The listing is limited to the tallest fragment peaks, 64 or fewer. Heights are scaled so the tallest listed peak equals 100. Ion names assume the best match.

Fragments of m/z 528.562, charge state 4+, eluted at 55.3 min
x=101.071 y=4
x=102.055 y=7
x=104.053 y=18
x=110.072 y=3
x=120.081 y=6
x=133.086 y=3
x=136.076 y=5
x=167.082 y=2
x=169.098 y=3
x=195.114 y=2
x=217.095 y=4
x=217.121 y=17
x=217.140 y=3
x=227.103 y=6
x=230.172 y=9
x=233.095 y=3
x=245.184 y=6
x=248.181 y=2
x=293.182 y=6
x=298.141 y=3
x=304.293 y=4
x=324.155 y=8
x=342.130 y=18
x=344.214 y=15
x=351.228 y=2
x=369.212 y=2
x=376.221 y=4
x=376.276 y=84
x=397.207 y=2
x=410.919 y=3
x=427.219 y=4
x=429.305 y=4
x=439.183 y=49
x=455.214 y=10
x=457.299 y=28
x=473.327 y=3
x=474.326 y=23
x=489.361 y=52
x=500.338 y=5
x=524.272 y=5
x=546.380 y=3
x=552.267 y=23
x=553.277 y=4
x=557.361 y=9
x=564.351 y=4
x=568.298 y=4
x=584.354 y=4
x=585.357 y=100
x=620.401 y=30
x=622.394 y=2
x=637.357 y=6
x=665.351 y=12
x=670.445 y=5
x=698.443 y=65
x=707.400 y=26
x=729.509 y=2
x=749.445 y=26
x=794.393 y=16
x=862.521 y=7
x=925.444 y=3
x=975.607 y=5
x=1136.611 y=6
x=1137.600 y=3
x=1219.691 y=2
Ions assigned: 376.276 y1 | 489.361 y2 | 245.184 y2++ | 620.401 y3 | 749.445 y4 | 862.521 y5 | 975.607 y6 | 1219.691 y8 | 707.400 y10++ | 344.214 b1 | 457.299 b2 | 585.357 b3 | 698.443 b4 | 1136.611 b8 | 429.305 a2 | 557.361 a3 | 670.445 a4 | 195.114 int PP | 227.103 int PE | 324.155 int PPE | 342.130 int PED | 439.183 int PPED | 455.214 int PEDL | 552.267 int PPEDL | 568.298 int PEDLI | 665.351 int PPEDLI | 101.071 Imm-Q | 102.055 Imm-E | 104.053 Imm-M | 230.172 cleaved tag
Top candidate: [+229.1629]-NLQIPPEDLIEMLK[+229.1629] (confident)
PTMs: a TMT 6/10/11-plex tag on the N-terminus and a TMT 6/10/11-plex tag on K14
Formula: C90[13C]8H165N19[15N]2O27S
Calculated mass: 2110.2114 Da
Cleavages seen: 11 of 13
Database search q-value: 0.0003
Protein match: Secretogranin-2 (Scg2, P10362)

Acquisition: Sampled organism(s): Rattus norvegicus. Sample conditions: material: adenohypophysis; multiplexed conditions: negative control and GnRH (gonadorelin) treated. Cleaved with trypsin. The instrument in this experiment was Q Exactive HF; ions were fragmented by HCD.